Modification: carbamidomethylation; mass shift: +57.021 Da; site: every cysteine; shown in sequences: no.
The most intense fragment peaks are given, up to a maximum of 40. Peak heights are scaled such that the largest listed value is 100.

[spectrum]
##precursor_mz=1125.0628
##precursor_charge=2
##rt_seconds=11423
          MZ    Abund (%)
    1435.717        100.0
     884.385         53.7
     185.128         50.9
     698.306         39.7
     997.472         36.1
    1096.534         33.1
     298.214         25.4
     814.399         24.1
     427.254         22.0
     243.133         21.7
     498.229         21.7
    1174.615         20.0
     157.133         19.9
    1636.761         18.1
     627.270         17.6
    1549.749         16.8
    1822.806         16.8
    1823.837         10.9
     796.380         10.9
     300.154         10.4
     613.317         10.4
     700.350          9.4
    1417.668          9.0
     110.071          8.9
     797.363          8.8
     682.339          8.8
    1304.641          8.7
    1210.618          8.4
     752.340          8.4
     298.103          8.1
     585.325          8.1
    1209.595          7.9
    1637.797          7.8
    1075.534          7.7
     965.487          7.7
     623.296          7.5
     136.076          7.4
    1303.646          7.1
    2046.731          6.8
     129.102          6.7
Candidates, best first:
1. ALLEGESNPEIVIWAEHVEN (99%)
Mass error: +4.4 ppm; Cleavages seen: 12 of 19; Observed mass: 2248.111 Da
Identified fragments: 110.07 is imm H, 157.13 is a2, 185.13 is b2, 243.13 is internal LE, 298.21 is b3, 300.15 is internal LEG, 427.25 is b4, 498.23 is y4, 585.33 is a6, 613.32 is b6, 627.27 is y5, 682.34 is b7-H2O, 698.31 is y6, 700.35 is b7, 796.38 is b8-H2O, 797.36 is b8-NH3, 814.40 is b8, 884.39 is y7, 997.47 is y8, 1096.53 is y9, 1435.72 is y12, 1549.75 is y13

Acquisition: This sample is of Homo sapiens origin. The sample: material: prostate tissue (FFPE radical prostatectomy); extract: whole cell protein extract, SAX fractionated; method: Super-SILAC spike-in reference, Q Exactive. Fragmentation method: HCD.